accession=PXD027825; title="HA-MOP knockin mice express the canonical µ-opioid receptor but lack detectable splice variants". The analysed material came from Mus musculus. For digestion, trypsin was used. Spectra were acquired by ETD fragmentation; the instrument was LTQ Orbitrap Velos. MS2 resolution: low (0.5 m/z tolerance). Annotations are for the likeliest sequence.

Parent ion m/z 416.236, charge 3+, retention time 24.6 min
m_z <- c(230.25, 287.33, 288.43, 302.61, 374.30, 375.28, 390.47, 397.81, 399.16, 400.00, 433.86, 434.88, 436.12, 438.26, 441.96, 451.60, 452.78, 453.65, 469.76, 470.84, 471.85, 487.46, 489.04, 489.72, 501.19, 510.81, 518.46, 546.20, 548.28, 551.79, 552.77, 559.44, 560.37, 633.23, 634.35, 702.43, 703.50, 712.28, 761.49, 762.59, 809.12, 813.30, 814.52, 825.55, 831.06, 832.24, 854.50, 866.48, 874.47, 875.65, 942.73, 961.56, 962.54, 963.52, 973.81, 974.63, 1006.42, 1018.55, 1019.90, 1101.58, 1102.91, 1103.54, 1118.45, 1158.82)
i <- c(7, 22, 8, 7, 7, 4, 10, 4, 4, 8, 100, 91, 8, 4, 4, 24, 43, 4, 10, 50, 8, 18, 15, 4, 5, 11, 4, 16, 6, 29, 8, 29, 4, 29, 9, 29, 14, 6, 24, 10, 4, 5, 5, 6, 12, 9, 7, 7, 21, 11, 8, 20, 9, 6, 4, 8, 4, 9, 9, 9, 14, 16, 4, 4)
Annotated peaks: z2 +VK 230.25, z3 +G 287.33, z4 +S 374.30, z5 +I 487.46, z7 +SQ 702.43, z10++ +RPM(+15.99) 551.79, c4 546.20, c5 +S 633.23, c6 +Q 761.49, c7 +I 874.47, c8 +S 961.56, c9 +G 1018.55, c10++ +V 559.44
Plausible peptides: {"KRPM(+15.99)SQISGVK": "99%"}
Modified residues: oxidation on M4; Calculated monoisotopic mass: 1245.6863 Da; Intensity explained: 29%; Backbone bonds with an ion: 8 of 10; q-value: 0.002; Protein match: 3',5'-cyclic-AMP phosphodiesterase 4D (Pde4d, Q01063); Residues: 297-307; Organism: Mus musculus; Measured neutral mass: 1245.686 Da; Residues whose order the peaks leave open: R2-M4